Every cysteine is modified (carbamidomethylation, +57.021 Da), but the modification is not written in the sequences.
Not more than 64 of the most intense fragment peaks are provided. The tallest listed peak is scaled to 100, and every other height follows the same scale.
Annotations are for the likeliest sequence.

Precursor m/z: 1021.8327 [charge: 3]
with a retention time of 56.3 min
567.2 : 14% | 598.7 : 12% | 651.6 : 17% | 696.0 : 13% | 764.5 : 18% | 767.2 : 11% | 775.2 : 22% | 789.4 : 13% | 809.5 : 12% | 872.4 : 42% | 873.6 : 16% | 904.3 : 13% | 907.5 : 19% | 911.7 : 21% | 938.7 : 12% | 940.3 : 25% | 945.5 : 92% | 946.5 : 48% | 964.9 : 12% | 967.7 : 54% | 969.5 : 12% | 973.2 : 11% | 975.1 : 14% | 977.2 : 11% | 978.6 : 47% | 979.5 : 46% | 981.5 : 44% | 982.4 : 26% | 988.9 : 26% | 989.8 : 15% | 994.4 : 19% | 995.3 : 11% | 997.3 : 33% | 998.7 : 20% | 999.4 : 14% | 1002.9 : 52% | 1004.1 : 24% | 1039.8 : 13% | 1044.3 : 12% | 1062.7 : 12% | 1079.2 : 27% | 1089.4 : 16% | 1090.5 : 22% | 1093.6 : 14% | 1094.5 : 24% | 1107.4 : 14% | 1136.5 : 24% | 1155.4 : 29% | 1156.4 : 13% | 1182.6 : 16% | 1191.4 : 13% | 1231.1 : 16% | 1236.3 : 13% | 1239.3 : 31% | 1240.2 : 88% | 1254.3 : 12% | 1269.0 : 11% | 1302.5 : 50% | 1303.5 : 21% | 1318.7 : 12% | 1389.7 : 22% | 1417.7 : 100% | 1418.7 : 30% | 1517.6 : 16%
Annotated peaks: 764.5 b14-H2O(2+) | 775.2 y7 | 904.3 y8 | 907.5 b8 | 945.5 y26(3+) | 978.6 y18(2+) | 1089.4 b10-H2O | 1107.4 b10 | 1191.4 y22(2+) | 1239.3 y23(2+) | 1302.5 y12 | 1303.5 y12 iso1 | 1389.7 y13 | 1517.6 y14
Top candidate: QTPEEPPKEAPPEDQSPTAEEPTGIFLK via the M+1 peak (more likely than not, 80%); or QTPEEPPKEAPPEDQ(+0.98)SPTAEEPTGIFLK (less likely, 10%)
The extra dalton could be deamidation or an isotope peak.
Neutral mass: 3062.476 Da (M+1 peak)

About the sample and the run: Digestion enzyme: trypsin. Peptide fragmentation: CID. Expect fragment mass errors of up to 0.5 m/z.